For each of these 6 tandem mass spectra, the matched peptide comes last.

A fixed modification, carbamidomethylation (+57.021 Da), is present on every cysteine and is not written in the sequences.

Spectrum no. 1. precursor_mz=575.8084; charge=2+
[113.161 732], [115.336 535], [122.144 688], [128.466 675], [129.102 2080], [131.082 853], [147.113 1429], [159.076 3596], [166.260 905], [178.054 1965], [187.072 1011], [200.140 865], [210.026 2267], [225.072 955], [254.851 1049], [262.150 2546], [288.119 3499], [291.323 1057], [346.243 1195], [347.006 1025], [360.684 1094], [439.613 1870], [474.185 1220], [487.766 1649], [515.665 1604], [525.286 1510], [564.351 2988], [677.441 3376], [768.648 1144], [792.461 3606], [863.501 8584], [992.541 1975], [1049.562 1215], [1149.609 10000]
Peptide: TGEADIFAAKK
Match confidence: confident, 99%
Share of listed intensity explained: 57%
Order not fixed by the main ion series: F7-A8, A9-K10
Matched peaks: y1-H2O+ at 129.10 | a2+ at 131.08 | y1+ at 147.11 | b2+ at 159.08 | int. GE at 187.07 | int. AK at 200.14 | b3+ at 288.12 | y3+ at 346.24 | b5+ at 474.19 | y9-H2O++ at 487.77 | y10++ at 525.29 | y5+ at 564.35 | y6+ at 677.44 | y7+ at 792.46 | y8+ at 863.50 | y9+ at 992.54 | y10+ at 1049.56

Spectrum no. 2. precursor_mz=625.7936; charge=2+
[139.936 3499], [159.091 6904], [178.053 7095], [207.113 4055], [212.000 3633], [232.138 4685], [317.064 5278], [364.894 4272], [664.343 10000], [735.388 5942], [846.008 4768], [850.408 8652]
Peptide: VDWDAGFVEGR
Match confidence: probable, 90%
Share of listed intensity explained: 53%
Order not fixed by the main ion series: V1-W3, G6-E9, G10-R11
Matched peaks: W immonium at 159.09 | y2+ at 232.14 | y6+ at 664.34 | y7+ at 735.39 | y8+ at 850.41

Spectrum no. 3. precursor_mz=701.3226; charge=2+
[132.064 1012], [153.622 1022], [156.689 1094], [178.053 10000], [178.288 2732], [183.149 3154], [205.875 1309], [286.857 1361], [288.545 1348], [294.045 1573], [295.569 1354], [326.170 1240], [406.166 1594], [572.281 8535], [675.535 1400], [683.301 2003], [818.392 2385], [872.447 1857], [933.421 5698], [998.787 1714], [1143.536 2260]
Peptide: EEPIDANEEEVK
Match confidence: probable, 90%
Share of listed intensity explained: 37%
Order not fixed by the main ion series: P3-I4, A6-K12
Matched peaks: int. PID at 326.17 | y10++ at 572.28 | y7+ at 818.39 | y8+ at 933.42 | y10+ at 1143.54

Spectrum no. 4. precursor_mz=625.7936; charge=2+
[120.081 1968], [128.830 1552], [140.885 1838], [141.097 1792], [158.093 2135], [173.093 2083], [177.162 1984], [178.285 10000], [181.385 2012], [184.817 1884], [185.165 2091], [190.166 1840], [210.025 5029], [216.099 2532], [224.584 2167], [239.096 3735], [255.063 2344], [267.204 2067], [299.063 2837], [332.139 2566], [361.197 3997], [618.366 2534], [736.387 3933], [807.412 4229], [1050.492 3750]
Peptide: AENEAFLDWR
Match confidence: probable, 90%
Share of listed intensity explained: 30%
Order not fixed by the main ion series: A1-E2, N3-E4, F6-D8, W9-R10
Matched peaks: F immonium at 120.08 | y1-NH3+ at 158.09 | a2+ at 173.09 | y2+ at 361.20 | y5+ at 736.39 | y6+ at 807.41 | y8+ at 1050.49

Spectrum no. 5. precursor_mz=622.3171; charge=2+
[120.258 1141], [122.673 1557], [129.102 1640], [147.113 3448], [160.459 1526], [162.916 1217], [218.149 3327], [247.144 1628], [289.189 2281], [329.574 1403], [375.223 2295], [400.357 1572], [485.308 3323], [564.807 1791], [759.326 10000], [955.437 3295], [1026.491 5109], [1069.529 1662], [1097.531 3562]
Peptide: DESGRVDPVAAK
Match confidence: probable, 90%
Share of listed intensity explained: 76%
Order not fixed by the main ion series: E2-D7, P8-V9
Matched peaks: y1-H2O+ at 129.10 | y1+ at 147.11 | y2+ at 218.15 | y3+ at 289.19 | y5+ at 485.31 | y11++ at 564.81 | b7+ at 759.33 | b9+ at 955.44 | b10+ at 1026.49 | a11+ at 1069.53 | b11+ at 1097.53

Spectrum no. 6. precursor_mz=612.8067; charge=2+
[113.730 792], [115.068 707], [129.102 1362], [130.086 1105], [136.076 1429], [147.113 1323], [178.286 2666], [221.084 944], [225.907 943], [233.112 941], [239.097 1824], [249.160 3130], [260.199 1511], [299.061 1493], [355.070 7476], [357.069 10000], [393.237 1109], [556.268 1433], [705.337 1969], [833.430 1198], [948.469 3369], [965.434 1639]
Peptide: LYDKSENDLK
Match confidence: confident, 99%
Share of listed intensity explained: 40%
Order not fixed by the main ion series: S5-D8
Matched peaks: y1-H2O+ at 129.10 | y1-NH3+ at 130.09 | Y immonium at 136.08 | y1+ at 147.11 | a2+ at 249.16 | y2+ at 260.20 | y9++ at 556.27 | y6+ at 705.34 | y7+ at 833.43 | y8+ at 948.47 | b8+ at 965.43

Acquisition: This sample is of Drosophila melanogaster origin. Proteins were subjected to digestion with trypsin. The experiment used Orbitrap Fusion Lumos as its mass spectrometer. Fragment peaks have been charge-reduced to 1+ wherever their charge could be determined.